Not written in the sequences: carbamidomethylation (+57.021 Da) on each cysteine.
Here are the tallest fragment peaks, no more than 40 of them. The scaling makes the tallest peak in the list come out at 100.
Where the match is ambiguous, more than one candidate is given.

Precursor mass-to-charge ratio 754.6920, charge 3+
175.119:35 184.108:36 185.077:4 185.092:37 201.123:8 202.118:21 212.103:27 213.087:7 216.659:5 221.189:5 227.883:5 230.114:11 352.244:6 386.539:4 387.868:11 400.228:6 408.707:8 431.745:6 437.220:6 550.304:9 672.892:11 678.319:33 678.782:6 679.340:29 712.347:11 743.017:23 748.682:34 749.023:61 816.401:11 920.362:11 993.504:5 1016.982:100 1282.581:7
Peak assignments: 175.119 is y1 +R; 437.220 is y3 +FD; 550.304 is y4 +I; 679.340 is y5 +E; 816.401 is y6 +H; 408.707 is y6 2+; 1016.982 is y16 2+; 678.319 is y16 3+; 230.114 is b2 +QT; 212.103 is b2-H2O; 213.087 is b2-NH3; 1282.581 is b11-NH3; 202.118 is a2; 748.682 is prec-H2O 3+; 749.023 is prec-NH3 3+
Match: QTPEEMRLENAFHEIFDR 90%
PTMs: none
Chemical formula: C98H148N28O32S
Error: +0.3 ppm
Backbone bonds with an ion: 6 of 17
From protein: Calpain-3 (TRIADDRAFT_63582, B3RJS5)
Position in protein: 505-522
Measured neutral mass: 2261.054 Da
Residues the ladder does not order: Q1-T2, P3-F12, F16-D17

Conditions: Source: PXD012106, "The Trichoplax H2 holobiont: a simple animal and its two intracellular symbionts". The sample originates from Trichoplax sp. H2. Recorded for this sample: material: whole animals. Cleavage enzyme: trypsin. Note that the data were acquired on Q Exactive with HCD fragmentation.